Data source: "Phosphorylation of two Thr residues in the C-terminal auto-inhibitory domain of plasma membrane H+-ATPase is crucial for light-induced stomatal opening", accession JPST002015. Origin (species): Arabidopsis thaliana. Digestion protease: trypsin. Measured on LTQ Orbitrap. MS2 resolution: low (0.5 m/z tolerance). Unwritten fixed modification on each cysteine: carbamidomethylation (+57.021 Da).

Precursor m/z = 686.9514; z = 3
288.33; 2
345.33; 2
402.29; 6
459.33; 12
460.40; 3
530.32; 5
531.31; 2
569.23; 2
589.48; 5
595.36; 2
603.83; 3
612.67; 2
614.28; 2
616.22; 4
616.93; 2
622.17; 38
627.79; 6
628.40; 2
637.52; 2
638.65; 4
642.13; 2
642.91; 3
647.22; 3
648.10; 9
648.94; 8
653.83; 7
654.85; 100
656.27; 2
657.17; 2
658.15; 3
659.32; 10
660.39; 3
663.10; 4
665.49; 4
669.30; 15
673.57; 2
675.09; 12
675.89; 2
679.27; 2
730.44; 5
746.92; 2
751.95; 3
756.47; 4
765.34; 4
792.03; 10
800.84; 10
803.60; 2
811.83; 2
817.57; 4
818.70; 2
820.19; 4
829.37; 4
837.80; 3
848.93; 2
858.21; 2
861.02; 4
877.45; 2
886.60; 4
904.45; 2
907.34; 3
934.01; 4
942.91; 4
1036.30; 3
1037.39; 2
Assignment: ERS(+79.97)EDPMETSSAEAGGGIR
Confidence in the match: high, 90%
Runners-up: ERSEDPMET(+79.97)SSAEAGGGIR (very low, 5%)
Calculated monoisotopic mass: 2057.8361 Da
Precursor mass error: -1.8 ppm
Explained intensity: 39%
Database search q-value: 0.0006
Protein match: Zinc-finger homeodomain protein 1 (ZHD1, Q9FKP8)
Position in protein: 173-191
Taxon: Arabidopsis thaliana
Annotation (first sequence): 288.33 [y2], 345.33 [y3], 402.29 [y4], 459.33 [y5], 460.40 [y5 isotope], 530.32 [y6], 531.31 [y6 isotope], 616.22 [b11-H3PO4²⁺], 622.17 [b10²⁺], 659.32 [y7], 660.39 [y7 isotope], 669.30 [a5], 730.44 [y8], 751.95 [b14-H3PO4²⁺], 765.34 [b13²⁺], 792.03 [b14-H2O²⁺], 800.84 [b14²⁺], 817.57 [y9], 818.70 [y9 isotope], 829.37 [b15²⁺], 904.45 [y10], 907.34 [b7-H2O], 942.91 [b18²⁺]